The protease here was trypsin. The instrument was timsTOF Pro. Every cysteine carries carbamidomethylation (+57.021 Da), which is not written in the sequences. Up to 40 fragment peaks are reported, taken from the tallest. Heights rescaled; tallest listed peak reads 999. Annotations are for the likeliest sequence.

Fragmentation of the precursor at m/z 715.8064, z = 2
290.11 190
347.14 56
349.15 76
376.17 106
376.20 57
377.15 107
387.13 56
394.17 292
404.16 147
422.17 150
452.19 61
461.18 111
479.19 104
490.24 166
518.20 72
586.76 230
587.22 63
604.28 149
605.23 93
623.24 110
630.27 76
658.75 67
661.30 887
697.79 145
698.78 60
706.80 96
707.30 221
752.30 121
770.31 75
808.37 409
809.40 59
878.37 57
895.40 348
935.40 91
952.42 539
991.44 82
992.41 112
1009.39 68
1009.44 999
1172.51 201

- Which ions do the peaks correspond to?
  1009.44 -> y10 | 661.30 -> y6 | 952.42 -> y9 | 808.37 -> y7 | 895.40 -> y8 | 394.17 -> a5 | 586.76 -> y11²⁺ | 1172.51 -> y11 | 490.24 -> y4 | 422.17 -> b5 | 604.28 -> y5 | 404.16 -> b5-H2O | 752.30 -> b9-H2O | 992.41 -> y10-NH3 | 461.18 -> b6-H2O | 623.24 -> b8 | 479.19 -> b6 | 706.80 -> prec-H2O²⁺ | 605.23 -> b8-H2O | 935.40 -> y9-NH3 | 991.44 -> y10-H2O | 349.15 -> int. GGSF | 630.27 -> y12²⁺ | 770.31 -> b9 | 518.20 -> b7-H2O | 878.37 -> y8-NH3 | 376.20 -> y3

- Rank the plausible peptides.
  GGGSYGGSFGNNNSR (prob. 0.99)

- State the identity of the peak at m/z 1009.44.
  The annotation at m/z 1009.44 is y10, which stands for the last 10 residues (GGSFGNNNSR), charge 1+.